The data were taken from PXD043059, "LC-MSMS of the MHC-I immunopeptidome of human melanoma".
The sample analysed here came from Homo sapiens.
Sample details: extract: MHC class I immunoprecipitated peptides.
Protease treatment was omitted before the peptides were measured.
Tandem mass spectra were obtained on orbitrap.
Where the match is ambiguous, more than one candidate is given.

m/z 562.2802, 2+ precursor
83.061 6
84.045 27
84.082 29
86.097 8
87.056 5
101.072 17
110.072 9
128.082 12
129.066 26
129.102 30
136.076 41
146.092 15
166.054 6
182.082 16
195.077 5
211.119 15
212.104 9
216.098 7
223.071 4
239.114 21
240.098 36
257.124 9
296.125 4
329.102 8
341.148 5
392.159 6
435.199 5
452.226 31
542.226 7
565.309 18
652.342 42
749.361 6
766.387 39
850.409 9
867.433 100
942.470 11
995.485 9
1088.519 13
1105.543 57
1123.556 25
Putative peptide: QQTNSIRNY - near certain
Elemental formula: C46H74N16O17 | Calculated monoisotopic mass: 1122.5418 Da | Error: +3.6 ppm | Bonds covered: 8 of 8 | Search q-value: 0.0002 | Source protein: Nibrin (NBN, O60934) | Protein's organism: Homo sapiens | Measured neutral mass: 1122.546 Da
Ion assignments:
| m/z | ion |
|---|---|
| 84.05 | imm Q-NH3 |
| 86.10 | imm L/I |
| 87.06 | imm N |
| 101.07 | a1 |
| 136.08 | imm Y |
| 182.08 | y1 |
| 216.10 | int. TN |
| 239.11 | b2-H2O |
| 240.10 | b2-NH3 |
| 257.12 | b2 |
| 296.13 | y2 |
| 341.15 | b3-NH3 |
| 435.20 | y3-NH3 |
| 452.23 | y3 |
| 542.23 | b5-NH3 |
| 565.31 | y4 |
| 652.34 | y5 |
| 749.36 | y6-NH3 |
| 766.39 | y6 |
| 850.41 | y7-NH3 |
| 867.43 | y7 |
| 942.47 | b8 |
| 995.49 | y8 |
| 1123.56 | precursor |